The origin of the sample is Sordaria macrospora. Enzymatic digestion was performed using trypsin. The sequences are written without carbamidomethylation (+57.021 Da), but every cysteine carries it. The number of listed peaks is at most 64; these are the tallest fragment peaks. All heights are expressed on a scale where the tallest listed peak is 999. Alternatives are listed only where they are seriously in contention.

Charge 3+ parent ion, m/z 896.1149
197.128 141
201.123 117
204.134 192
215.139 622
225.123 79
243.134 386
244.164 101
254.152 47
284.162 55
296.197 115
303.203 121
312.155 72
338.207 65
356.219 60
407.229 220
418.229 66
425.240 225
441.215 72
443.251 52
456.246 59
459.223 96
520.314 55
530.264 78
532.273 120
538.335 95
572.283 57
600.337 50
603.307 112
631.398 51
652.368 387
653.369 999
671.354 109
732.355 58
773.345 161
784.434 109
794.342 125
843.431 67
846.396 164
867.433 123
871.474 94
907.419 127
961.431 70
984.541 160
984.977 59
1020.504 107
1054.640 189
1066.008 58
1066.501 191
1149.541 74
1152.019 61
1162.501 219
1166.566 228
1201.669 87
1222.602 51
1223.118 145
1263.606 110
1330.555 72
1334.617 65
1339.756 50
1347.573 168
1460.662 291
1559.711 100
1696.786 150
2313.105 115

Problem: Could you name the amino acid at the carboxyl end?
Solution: The residue is lysine (K).

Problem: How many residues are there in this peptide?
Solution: Peptide length = 25 residues.

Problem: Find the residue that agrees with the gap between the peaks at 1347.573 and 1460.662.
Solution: The gap is 113.089, which matches leucine or isoleucine (L/I), residue mass 113.084.

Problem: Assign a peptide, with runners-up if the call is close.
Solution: EIISLYSLAHVLGQSNDNEANDVGK
Probability correct: 0.99
Lower-ranked matches: none close

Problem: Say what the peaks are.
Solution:
- 204.134: y2 +GK
- 303.203: y3 +V
- 418.229: y4 +D
- 532.273: y5 +N
- 603.307: y6 +A
- 732.355: y7 +E
- 846.396: y8 +N
- 961.431: y9 +D
- 1162.501: y11 +SN
- 1347.573: y13 +GQ
- 1460.662: y14 +L
- 1559.711: y15 +V
- 1696.786: y16 +H
- 1066.008: y20++
- 1222.602: y23++ +ISL
- 243.134: b2 +EI
- 356.219: b3 +I
- 443.251: b4 +S
- 1339.756: b12
- 1330.555: y13-NH3
- 2313.105: y22-H2O
- 225.123: b2-H2O
- 338.207: b3-H2O
- 425.240: b4-H2O
- 215.139: a2
- 201.123: int(IS)

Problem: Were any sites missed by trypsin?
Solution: There are none.

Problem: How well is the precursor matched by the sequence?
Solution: Calculated m/z 896.1155 implies an error of -0.6 ppm.

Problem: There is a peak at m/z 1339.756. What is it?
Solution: The ion b12 accounts for m/z 1339.756: the first 12 residues (EIISLYSLAHVL), charge 1+.